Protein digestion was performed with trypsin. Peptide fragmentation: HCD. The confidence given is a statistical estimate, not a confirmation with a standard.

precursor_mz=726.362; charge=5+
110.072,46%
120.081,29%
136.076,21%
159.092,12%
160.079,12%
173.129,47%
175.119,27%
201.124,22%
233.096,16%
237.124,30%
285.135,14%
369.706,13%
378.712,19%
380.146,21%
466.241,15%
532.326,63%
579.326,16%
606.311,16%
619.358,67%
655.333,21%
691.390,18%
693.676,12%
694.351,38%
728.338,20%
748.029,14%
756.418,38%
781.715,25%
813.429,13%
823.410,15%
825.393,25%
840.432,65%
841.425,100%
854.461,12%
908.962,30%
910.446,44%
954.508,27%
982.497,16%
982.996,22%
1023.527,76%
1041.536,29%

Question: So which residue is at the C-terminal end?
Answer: Arginine, written R.

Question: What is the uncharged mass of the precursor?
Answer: 3626.774 Da, where the mass equals 5 times (m/z − 1.00728).

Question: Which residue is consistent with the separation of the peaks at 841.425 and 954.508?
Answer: Difference 113.083, in line with leucine or isoleucine (L/I) (residue mass 113.084).

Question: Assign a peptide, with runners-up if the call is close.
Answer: ISQHLDFISIMTYDFHGAWRGTTGHHSPLFR
Probability: 0.99
Lower-ranked matches: none found

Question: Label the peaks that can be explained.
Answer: {"175.119": "y1", "532.326": "y4", "619.358": "y5", "756.418": "y6", "378.712": "y6^2+", "840.432": "y15^2+", "908.962": "y16^2+", "606.311": "y16^3+", "982.497": "y17^2+", "655.333": "y17^3+", "693.676": "y18^3+", "748.029": "y19^3+", "781.715": "y20^3+", "825.393": "y21^3+", "201.124": "b2", "466.241": "b4", "579.326": "b5", "694.351": "b6", "841.425": "b7", "954.508": "b8", "1041.536": "b9", "369.706": "y6-18^2+", "823.410": "b7-18", "1023.527": "b9-18", "173.129": "a2", "813.429": "a7", "233.096": "internal-MT", "285.135": "internal-FH", "380.146": "internal-TYD", "110.072": "imm(H)", "120.081": "imm(F)", "136.076": "imm(Y)", "159.092": "imm(W)", "982.996": "y17^2+ 13C"}

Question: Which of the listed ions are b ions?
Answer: b2, b4, b5, b6, b7, b8 and b9.